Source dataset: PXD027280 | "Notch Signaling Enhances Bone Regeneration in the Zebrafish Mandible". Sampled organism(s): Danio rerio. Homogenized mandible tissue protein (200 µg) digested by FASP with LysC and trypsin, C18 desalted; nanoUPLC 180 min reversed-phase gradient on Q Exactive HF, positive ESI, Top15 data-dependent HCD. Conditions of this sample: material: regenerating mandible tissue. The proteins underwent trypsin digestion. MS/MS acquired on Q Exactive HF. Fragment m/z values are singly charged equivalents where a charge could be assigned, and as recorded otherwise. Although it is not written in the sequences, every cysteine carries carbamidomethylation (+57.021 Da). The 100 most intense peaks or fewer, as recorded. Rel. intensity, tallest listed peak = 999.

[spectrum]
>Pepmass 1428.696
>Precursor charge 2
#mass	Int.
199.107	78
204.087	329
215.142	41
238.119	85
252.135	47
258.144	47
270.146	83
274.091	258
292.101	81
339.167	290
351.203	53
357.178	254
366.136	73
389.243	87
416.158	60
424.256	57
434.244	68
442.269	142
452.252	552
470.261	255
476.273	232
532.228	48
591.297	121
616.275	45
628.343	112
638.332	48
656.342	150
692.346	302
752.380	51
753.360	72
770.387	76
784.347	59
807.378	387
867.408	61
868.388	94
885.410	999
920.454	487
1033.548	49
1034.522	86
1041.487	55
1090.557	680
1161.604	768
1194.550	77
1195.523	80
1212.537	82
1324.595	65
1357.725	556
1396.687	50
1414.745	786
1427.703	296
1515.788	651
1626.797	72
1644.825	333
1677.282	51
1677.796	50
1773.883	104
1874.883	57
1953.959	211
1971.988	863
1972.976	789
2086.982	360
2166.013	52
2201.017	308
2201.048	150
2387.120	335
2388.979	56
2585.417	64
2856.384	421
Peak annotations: 389.243: y3, 476.273: y4, 591.297: y5, 692.346: y6, 807.378: y7, 920.454: y8, 1033.548: y9, 1090.557: y10, 1161.604: y11, 1357.725: y13, 1414.745: y14, 1515.788: y15, 1644.825: y16, 1773.883: y17, 1971.988: y19, 2086.982: y20, 2201.048: y21, 2387.120: y22, 199.107: b2, 270.146: b3, 357.178: b4, 470.261: b5, 656.342: b6, 770.387: b7, 885.410: b8, 1212.537: b11, 258.144: y2-H2O, 1626.797: y16-H2O, 1953.959: y19-H2O, 252.135: b3-H2O, 339.167: b4-H2O, 452.252: b5-H2O, 638.332: b6-H2O, 752.380: b7-H2O, 753.360: b7-NH3, 867.408: b8-H2O, 868.388: b8-NH3, 1194.550: b11-H2O, 1195.523: b11-NH3, 1324.595: b12-NH3, 442.269: a5, 628.343: a6, 2856.384: prec, 416.158: internal-WND, 1972.976: y19 13C
Matches:
1) TPASIWNDPTEETGPVAGILDTDSLEK	secure, 99%
Monoisotopic mass: 2855.3713 Da
Matched intensity: 84%
Cleavages seen: 21 of 26
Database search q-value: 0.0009
From protein: Plectin isoform X1 (plecb, A0A8M9PDC8)
Organism: Danio rerio
Residues the ladder does not order: T1-P2, P9-T10, P15-V16, L25-K27